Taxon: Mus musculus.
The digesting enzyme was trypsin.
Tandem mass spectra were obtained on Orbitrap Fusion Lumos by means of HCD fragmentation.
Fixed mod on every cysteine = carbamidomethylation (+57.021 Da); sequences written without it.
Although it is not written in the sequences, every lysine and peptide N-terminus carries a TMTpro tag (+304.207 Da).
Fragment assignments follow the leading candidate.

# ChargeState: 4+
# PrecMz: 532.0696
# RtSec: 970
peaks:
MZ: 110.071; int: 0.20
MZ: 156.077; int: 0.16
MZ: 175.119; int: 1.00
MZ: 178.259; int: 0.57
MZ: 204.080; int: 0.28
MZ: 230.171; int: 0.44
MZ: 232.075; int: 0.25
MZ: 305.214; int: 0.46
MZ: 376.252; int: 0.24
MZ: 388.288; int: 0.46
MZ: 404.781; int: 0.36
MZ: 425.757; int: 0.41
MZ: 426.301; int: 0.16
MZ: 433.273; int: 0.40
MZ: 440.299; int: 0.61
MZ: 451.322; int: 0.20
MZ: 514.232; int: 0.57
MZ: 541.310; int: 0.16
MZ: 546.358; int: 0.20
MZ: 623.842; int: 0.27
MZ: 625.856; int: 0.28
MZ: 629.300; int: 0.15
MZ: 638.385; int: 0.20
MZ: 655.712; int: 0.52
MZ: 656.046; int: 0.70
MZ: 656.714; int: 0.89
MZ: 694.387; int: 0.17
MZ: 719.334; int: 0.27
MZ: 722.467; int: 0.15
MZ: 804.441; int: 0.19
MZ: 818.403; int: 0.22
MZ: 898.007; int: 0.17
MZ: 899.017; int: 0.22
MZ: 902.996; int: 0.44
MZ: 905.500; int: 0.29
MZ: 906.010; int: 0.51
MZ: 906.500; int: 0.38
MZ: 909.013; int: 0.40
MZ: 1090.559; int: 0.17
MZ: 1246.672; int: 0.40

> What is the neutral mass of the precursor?
It comes to 2124.249 Da, via (m/z − 1.00728) × 4.

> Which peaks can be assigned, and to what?
y1 +R: 175.119
y4 2+ +KQD: 425.757
y8: 1246.672
y8 2+: 623.842
b1 +A: 376.252
b2 2+ +K: 404.781
b3 2+ +A: 440.299
b7 2+: 638.385
whole tag: 305.214

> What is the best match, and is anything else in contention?
#1 AKAPPSDKQDR - 0.99

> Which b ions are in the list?
b1, b2, b3 and b7.

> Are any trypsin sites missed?
2 in total, after K2 and K8.

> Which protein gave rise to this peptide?
Heat shock 70 kDa protein 4L (Hspa4l, P48722), residues 557 to 567.

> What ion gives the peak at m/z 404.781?
The ion b2 2+ gives the peak at m/z 404.781; it corresponds to the first 2 residues (AK), charge 2+.